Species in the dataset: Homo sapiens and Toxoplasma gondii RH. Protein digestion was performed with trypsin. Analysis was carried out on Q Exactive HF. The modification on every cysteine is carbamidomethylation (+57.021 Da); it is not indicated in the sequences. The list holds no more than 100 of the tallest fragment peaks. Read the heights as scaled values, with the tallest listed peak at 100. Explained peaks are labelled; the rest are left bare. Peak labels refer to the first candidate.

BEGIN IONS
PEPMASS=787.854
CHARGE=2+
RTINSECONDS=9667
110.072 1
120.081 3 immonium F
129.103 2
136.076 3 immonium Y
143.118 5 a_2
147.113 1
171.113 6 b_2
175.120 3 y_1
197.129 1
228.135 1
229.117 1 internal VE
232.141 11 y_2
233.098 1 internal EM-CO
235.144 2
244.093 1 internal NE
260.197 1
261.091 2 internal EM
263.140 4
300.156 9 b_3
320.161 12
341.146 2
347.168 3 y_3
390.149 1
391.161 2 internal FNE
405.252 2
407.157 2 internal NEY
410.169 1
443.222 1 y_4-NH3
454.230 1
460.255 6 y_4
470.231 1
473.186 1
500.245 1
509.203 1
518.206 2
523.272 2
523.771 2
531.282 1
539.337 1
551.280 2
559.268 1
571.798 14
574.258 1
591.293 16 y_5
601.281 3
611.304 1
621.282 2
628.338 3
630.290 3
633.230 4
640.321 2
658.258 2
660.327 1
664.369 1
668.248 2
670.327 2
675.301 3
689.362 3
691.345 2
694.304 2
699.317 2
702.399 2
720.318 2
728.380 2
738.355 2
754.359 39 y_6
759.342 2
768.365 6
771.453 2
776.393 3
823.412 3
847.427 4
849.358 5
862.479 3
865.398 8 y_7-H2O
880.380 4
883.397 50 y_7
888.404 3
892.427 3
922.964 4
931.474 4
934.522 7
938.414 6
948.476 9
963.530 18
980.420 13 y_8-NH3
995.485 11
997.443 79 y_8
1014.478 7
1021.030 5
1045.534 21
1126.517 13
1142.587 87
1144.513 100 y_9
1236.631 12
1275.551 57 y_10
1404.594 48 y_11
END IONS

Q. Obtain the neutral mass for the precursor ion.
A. By the relation M = (m/z − 1.00728) × 2, M is 1573.693 Da.

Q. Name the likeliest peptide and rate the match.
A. AVEMFNEYMLDGR [99%]

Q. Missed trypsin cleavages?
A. No missed sites.

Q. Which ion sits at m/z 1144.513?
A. The ion observed at m/z 1144.513 is y_9. It represents the last 9 residues (FNEYMLDGR), charge 1+.